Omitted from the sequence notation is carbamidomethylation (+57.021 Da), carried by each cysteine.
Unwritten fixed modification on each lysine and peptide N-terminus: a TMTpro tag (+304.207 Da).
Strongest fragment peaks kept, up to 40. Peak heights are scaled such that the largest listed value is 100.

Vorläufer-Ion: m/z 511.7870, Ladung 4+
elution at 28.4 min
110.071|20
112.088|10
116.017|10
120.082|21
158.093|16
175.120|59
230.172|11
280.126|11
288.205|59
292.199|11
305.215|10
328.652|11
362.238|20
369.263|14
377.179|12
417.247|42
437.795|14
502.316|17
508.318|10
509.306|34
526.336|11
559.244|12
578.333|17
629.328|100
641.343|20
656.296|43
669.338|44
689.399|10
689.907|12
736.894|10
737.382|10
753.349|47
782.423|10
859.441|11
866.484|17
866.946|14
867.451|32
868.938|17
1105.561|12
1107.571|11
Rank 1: KFMERDPDELR
How sure: 0.99
Modified residues: only the fixed ones
Chemical formula: C77[13C]14H148N20[15N]4O26S
Explained intensity: 39%
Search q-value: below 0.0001
Precursor neutral mass: 2043.119 Da
Ions assigned:
110.071|20 "?"
112.088|10 "imm. R-17"
116.017|10 "?"
120.082|21 "imm. F"
158.093|16 "y1-17"
175.120|59 "y1"
230.172|11 "?"
280.126|11 "?"
288.205|59 "y2"
292.199|11 "?"
305.215|10 "whole tag"
328.652|11 "?"
362.238|20 "?"
369.263|14 "b1(2+)"
377.179|12 "?"
417.247|42 "y3"
437.795|14 "?"
502.316|17 "?"
508.318|10 "b3(2+)"
509.306|34 "?"
526.336|11 "?"
559.244|12 "?"
578.333|17 "?"
629.328|100 "y5"
641.343|20 "?"
656.296|43 "?"
669.338|44 "?"
689.399|10 "?"
689.907|12 "?"
736.894|10 "?"
737.382|10 "?"
753.349|47 "?"
782.423|10 "?"
859.441|11 "?"
866.484|17 "?"
866.946|14 "?"
867.451|32 "?"
868.938|17 "?"
1105.561|12 "?"
1107.571|11 "?"
Likely co-fragmented peptide: GFCLPPHCSR, charge 3, m/z 512.26; its peaks: 509.306 b2, 559.244 y4, 656.296 y5, 669.338 b3, 753.349 y6, 782.423 b4

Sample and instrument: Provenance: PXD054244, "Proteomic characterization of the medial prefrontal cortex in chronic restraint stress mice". In terms of species, the sample is from Mus musculus. The sample: material: medial prefrontal cortex. The protease here was trypsin. Instrument = Orbitrap Fusion Lumos.